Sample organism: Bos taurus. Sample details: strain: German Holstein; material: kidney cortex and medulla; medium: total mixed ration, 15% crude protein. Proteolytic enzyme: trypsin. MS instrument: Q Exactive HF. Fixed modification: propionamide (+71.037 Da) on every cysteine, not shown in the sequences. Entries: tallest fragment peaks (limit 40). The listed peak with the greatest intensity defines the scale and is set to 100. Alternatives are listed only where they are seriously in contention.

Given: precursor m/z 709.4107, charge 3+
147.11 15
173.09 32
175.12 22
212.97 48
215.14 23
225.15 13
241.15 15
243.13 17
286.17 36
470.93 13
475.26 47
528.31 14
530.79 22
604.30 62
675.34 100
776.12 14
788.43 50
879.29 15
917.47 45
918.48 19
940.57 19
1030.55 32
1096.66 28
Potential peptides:
* TALLGLTKNLALELAESNVR	probable, 90%
Modifications: none; Elemental formula: C93H164N26O30; Monoisotopic mass: 2125.2107 Da; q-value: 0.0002; Protein: Dehydrogenase/reductase SDR family member 4 (DHRS4, Q8SPU8); Precursor neutral mass: 2125.210 Da; Residues whose order the peaks leave open: T1-A2, L4-A11, S17-V19
Fragment assignments: 175.12 y1 +R, 475.26 y4 +SNV, 604.30 y5 +E, 675.34 y6 +A, 788.43 y7 +L, 917.47 y8 +E, 1030.55 y9 +L, 173.09 b2 +TA, 286.17 b3 +L, 1096.66 b11, 215.14 internal LT, 243.13 internal LE